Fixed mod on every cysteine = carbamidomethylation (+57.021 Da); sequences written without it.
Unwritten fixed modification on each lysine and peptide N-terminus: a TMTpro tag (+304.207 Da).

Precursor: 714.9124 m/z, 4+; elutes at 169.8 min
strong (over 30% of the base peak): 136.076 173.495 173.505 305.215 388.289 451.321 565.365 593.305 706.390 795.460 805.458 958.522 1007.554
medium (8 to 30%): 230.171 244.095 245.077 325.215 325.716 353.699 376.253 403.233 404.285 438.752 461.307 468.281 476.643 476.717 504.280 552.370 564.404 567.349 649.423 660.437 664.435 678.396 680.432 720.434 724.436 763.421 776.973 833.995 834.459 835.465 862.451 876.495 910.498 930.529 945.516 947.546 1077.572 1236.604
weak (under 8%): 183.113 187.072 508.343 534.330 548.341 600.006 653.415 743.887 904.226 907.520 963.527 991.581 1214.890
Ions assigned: y1 +K = 451.321 | y2 +L = 564.404 | y3 +C = 724.436 | y5 +GE = 910.498 | y6 +P = 1007.554 | y6++ = 504.280 | y7++ +K = 720.434 | y8++ +L = 776.973 | y9++ +N = 833.995 | b1 +A = 376.253 | b3 +CG = 593.305 | b4 +L = 706.390 | b5 +V = 805.458 | b6 +A = 876.495 | b7 +S = 963.527 | b8 +N = 1077.572 | y4-H2O = 835.465 | b7-H2O = 945.516 | a4 = 678.396 | int(NLK) = 660.437 | cleaved tag = 305.215
Peptide call: ACGLVASNLNLKPGECLK (99%)
Modified residues: only the fixed ones
Chemical formula: C106[13C]21H217N27[15N]6O35S2
Theoretical neutral mass: 2855.6183 Da
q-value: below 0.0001
Organism: Mus musculus
Probably co-isolated: YVIDYYDGGEVNK, 3+, precursor 715.05. Ions: y2 = 565.365 | b2 = 567.349 | y3 = 664.435 | b3 = 680.432 | b4 = 795.460 | y6 = 907.520 | b5 = 958.522

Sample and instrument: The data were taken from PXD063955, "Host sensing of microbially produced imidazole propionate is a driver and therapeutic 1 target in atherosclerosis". The sample was prepared from Mus musculus. Digestion was done with trypsin. Which instrument and fragmentation? Orbitrap Fusion and HCD.